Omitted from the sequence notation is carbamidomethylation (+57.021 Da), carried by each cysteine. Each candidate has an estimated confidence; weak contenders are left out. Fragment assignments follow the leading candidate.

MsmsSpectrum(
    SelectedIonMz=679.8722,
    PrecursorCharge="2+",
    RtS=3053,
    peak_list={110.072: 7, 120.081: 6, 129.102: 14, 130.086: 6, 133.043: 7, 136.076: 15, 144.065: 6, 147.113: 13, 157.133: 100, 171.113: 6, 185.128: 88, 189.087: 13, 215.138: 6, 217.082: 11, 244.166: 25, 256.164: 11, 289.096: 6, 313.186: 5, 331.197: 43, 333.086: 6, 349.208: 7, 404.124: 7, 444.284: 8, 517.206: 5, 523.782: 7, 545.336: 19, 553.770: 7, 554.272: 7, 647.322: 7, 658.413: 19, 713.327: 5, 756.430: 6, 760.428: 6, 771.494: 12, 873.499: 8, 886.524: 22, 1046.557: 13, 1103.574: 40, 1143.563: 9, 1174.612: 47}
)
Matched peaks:
147.113: y1 +K
244.166: y2 +P
331.197: y3 +S
444.284: y4 +I
658.413: y6 +LT
771.494: y7 +L
886.524: y8 +D
1046.557: y9 +C
523.782: y9^2+
1103.574: y10 +G
1174.612: y11 +A
185.128: b2 +AL
256.164: b3 +A
313.186: b4 +G
129.102: y1-H2O
130.086: y1-NH3
157.133: a2
215.138: int. LT
289.096: int. AGC
333.086: int. GCD
404.124: int. AGCD
133.043: immonium C(cam)
Top candidate: ALAGCDLLTISPK 0.99
Mods: only the fixed ones; Molecular formula: C59H103N15O19S; Monoisotopic mass: 1357.7275 Da; Precursor error: +1.7 ppm; Matched intensity: 77%; Bond coverage: 10 of 12; Protein match: Transaldolase (PSYICH_LOCUS2941, A0A9P0CM88); Protein positions: 246-258; Order not fixed by the main ion series: A1-L2, L8-T9

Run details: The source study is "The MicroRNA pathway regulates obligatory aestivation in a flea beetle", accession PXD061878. Source species: Psylliodes chrysocephalus. Experimental condition: material: whole body, adult females (pool of 4). Protein digestion was performed with trypsin. Acquisition details: instrument Q Exactive, fragmentation HCD.